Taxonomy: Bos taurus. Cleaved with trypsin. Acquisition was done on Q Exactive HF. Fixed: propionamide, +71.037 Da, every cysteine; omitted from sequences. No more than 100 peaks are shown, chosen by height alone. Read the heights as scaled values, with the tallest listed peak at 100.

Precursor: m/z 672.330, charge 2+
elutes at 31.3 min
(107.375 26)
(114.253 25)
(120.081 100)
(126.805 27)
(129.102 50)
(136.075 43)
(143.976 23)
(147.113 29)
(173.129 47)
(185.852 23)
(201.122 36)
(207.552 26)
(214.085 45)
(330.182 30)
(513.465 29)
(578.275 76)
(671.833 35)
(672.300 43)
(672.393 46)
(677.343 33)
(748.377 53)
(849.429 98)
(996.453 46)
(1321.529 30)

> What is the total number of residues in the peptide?
A total of 12 residues.

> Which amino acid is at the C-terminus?
K, lysine.

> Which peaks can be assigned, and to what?
147.113 [y(1) +K]; 578.275 [y(5)]; 677.343 [y(6) +V]; 748.377 [y(7) +A]; 849.429 [y(8) +T]; 996.453 [y(9) +M(+15.99)]; 201.122 [b(2) +VT]; 129.102 [y(1)-18]; 330.182 [b(3)-18]; 173.129 [a(2)]; 120.081 [F immonium]

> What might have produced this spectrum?
VTFM(+15.99)TAVSSQEK
Probability: 99%
Runners-up: none in contention

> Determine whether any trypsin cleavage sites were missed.
Count: 0.

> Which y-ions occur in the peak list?
y1, y5, y6, y7, y8 and y9.